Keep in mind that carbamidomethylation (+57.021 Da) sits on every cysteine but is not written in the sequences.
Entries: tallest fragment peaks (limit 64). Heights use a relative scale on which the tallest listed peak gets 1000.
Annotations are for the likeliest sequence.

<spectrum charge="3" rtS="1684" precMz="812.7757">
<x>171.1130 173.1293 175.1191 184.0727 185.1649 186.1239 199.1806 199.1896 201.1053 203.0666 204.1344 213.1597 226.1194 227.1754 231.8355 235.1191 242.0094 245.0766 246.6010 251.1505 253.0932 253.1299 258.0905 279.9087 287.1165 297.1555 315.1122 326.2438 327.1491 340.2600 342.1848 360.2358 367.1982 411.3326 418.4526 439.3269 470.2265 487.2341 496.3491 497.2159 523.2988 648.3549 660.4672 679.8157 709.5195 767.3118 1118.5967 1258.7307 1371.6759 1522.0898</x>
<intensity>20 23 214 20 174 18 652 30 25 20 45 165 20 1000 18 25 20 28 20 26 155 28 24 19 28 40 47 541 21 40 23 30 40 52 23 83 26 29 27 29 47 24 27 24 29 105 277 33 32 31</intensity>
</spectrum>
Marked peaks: 175.12 y1 +R, 360.24 y3 +GK, 523.30 y4 +Y, 1118.60 y10, 227.18 b2 +LL, 326.24 b3 +V, 439.33 b4 +I, 199.18 a2, 411.33 a4, 171.11 int. IG, 185.16 int. LV-CO, 186.12 int. GK, 213.16 int. LV, 226.12 int. PQ, 251.15 int. IH, 253.09 int. HD, 258.09 int. PC, 297.16 int. PQA, 315.11 int. GPC
Peptide: LLVIIGPCSIHDPQAAVEYGKR (good, 90%)
Monoisotopic mass: 2435.2995 Da | Share of listed intensity explained: 80% | Backbone bonds with an ion: 7 of 21 | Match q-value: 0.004 | Observed mass: 2435.305 Da | Residues the ladder does not order: I5-D12, P13-E18, G20-K21

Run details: Sampled organism(s): Vibrio anguillarum. Cultures in LB with 2% salt (LBs20) at 25°C harvested at several OD600 values or grown in M9va with salmon serum; pellet and secretome separated, bead homogenization, TCA precipitation, trypsin digestion, nanoLC-MS/MS on Ultimate 3000 with Q Exactive. Proteins were digested with trypsin. MS instrument: Q Exactive | fragmentation: HCD.